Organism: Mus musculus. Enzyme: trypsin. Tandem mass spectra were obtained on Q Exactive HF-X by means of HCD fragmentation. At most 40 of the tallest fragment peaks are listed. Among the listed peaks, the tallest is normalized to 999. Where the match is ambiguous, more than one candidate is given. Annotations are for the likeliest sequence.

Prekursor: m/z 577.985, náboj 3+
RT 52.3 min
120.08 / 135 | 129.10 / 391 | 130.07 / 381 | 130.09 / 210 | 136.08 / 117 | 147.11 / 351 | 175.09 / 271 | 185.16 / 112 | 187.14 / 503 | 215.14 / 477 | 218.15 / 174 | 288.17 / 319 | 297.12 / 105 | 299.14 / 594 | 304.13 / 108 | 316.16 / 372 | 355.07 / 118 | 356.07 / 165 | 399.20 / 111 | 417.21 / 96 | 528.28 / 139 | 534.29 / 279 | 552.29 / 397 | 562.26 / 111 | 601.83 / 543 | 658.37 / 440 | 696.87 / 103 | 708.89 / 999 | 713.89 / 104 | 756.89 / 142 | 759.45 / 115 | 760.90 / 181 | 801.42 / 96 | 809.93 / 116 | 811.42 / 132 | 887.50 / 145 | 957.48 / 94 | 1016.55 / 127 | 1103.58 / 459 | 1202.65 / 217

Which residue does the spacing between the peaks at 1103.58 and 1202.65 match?
For a gap of 99.07, the match is valine (V), with residue mass 99.07.

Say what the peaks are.
- y1 +K, 147.11
- y2 +A, 218.15
- y7, 759.45
- y8 +Q, 887.50
- y9 +E, 1016.55
- y10 +S, 1103.58
- y10++, 552.29
- y11 +V, 1202.65
- y11++, 601.83
- y12++ +L, 658.37
- y13++ +T, 708.89
- y14++ +W[+15.9949], 809.93
- b2 +LW[+15.9949], 316.16
- b3 +T, 417.21
- y1-H2O, 129.10
- y1-NH3, 130.09
- y14-NH3++, 801.42
- b3-H2O, 399.20
- a2, 288.17
- internal TL-CO, 187.14
- internal TL, 215.14
- internal W[+15.9949]T, 304.13

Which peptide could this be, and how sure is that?
LW[+15.9949]TLVSEQTRVNAAK, fairly confident, 90%

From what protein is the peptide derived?
Large ribosomal subunit protein uL15 (Rpl27a, P14115), residues 78 to 92.

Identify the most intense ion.
Identity of m/z 708.89: y13++ - the last 13 residues (TLVSEQTRVNAAK), charge 2+.